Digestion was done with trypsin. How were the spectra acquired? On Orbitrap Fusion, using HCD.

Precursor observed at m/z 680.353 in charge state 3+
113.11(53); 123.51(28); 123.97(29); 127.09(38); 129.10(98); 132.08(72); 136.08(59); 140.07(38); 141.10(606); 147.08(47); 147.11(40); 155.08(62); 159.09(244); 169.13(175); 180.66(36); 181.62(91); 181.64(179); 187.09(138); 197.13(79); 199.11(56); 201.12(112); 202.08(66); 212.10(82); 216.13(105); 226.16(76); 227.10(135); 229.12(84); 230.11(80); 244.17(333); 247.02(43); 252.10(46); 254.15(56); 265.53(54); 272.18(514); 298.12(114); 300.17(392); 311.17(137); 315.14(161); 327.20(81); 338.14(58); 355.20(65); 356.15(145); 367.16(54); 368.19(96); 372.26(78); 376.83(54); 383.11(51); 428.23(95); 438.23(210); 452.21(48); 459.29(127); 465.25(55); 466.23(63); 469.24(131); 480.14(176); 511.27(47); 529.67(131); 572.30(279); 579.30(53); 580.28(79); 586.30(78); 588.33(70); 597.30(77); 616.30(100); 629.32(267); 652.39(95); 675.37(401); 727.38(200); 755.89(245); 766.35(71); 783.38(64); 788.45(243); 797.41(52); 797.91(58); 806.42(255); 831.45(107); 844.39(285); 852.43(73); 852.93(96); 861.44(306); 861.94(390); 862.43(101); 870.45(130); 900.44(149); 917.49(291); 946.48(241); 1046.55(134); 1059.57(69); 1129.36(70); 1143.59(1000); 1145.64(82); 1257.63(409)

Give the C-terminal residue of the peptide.
Lysine (K)

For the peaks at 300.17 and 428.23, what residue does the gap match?
Measured gap 128.06 versus residue mass 128.06: a match to glutamine (Q).

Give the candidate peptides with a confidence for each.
{"IWQTGPVNPEEISESKPK": "99%"}

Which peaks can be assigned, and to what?
- internal GP-CO, 127.09
- y1-H2O, 129.10
- y1, 147.11
- internal GP, 155.08
- imm(W), 159.09
- internal PV-CO, 169.13
- internal PV, 197.13
- internal PE-CO, 199.11
- internal IS, 201.12
- internal NP, 212.10
- internal SK, 216.13
- y2-H2O, 226.16
- internal PE, 227.10
- internal QT, 230.11
- y2, 244.17
- internal GPV, 254.15
- a2, 272.18
- b2, 300.17
- internal PVN, 311.17
- internal WQ, 315.14
- internal PEE-H2O, 338.14
- internal TGPV, 355.20
- internal PEE, 356.15
- internal GPVN, 368.19
- y3, 372.26
- b3, 428.23
- y4, 459.29
- b4-H2O, 511.27
- y10++, 572.30
- b5, 586.30
- y5, 588.33
- y11++, 629.32
- y6, 675.37
- y13++, 727.38
- y14++, 755.89
- y7, 788.45
- y15-H2O++, 797.41
- y15-H2O++ iso1, 797.91
- y15++, 806.42
- y16-H2O++, 861.44
- y16-NH3++, 861.94
- y16++, 870.45
- y8, 917.49
- y9, 1046.55
- y10, 1143.59
- y11, 1257.63

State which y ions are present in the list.
y1, y2, y3, y4, y5, y6, y7, y8, y9, y10, y11, y13, y14, y15 and y16.

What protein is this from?
Serine-threonine kinase receptor-associated protein (At3g15610, A0A384KUR2), residues 296 to 313 (not unique: other genes encoding it, 1).